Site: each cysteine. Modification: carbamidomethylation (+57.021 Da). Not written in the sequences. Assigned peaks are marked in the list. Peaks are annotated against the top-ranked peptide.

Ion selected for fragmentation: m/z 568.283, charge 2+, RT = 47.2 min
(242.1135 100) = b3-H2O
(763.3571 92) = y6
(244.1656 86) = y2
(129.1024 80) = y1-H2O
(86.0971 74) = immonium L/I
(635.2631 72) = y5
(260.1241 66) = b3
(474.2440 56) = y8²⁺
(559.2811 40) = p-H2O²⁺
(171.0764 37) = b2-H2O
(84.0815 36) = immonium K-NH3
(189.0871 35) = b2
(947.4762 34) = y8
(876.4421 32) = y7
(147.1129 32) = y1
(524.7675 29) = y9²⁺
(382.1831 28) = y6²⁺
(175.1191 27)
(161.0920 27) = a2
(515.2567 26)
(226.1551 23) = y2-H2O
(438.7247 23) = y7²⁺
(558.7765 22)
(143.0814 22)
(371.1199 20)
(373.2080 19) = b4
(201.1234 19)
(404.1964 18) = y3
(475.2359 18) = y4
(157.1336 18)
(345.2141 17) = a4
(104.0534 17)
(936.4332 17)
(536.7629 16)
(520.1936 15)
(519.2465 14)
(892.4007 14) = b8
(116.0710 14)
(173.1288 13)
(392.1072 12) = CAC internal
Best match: STAIKCACPK
ID confidence: 99%
Not ruled out: none found
Formula: C46H82N14O15S2
Monoisotopic mass: 1134.5526 Da
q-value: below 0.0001
Residues the ladder does not order: none

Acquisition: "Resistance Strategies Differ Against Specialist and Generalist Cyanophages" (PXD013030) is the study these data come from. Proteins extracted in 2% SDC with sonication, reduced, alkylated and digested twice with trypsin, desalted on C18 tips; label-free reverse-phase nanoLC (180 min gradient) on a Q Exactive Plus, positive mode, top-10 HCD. The proteins were cleaved with trypsin. The technique used to fragment the peptides was HCD.